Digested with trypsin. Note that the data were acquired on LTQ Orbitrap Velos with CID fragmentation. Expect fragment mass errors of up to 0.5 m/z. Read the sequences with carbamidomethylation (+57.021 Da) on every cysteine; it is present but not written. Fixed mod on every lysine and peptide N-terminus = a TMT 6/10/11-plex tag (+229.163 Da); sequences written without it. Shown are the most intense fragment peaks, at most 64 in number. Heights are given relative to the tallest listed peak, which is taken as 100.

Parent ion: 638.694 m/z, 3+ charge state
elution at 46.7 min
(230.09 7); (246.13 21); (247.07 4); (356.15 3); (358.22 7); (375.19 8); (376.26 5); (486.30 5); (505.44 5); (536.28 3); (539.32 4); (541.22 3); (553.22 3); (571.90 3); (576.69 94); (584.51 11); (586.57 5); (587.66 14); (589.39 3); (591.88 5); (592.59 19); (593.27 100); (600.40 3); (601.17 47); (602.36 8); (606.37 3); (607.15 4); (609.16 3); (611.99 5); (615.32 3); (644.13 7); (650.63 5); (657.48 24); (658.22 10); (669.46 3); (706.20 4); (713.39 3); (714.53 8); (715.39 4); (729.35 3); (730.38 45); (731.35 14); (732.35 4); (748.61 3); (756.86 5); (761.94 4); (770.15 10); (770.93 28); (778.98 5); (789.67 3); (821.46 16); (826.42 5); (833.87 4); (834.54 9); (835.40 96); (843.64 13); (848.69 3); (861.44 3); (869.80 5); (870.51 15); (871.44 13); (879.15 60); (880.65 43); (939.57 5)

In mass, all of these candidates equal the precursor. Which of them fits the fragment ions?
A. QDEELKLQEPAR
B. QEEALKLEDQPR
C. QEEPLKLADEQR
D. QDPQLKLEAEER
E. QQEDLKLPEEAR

Choose E, QQEDLKLPEEAR. Totals of matched b and y ions: 13 for A, 6 for B, 9 for C, 6 for D and 18 for E.

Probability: 99%
Matched peaks: 246.13 = y_2, 375.19 = y_3, 536.28 = y_7++, 593.27 = y_8++, 601.17 = y_5 or b_6++, 615.32 = b_3, 657.48 = b_7++, 714.53 = y_6, 715.39 = y_6 isotope, 730.38 = b_4, 731.35 = b_4 isotope, 770.93 = b_9++, 778.98 = y_11++, 835.40 = b_10++, 843.64 = b_5, 870.51 = b_11++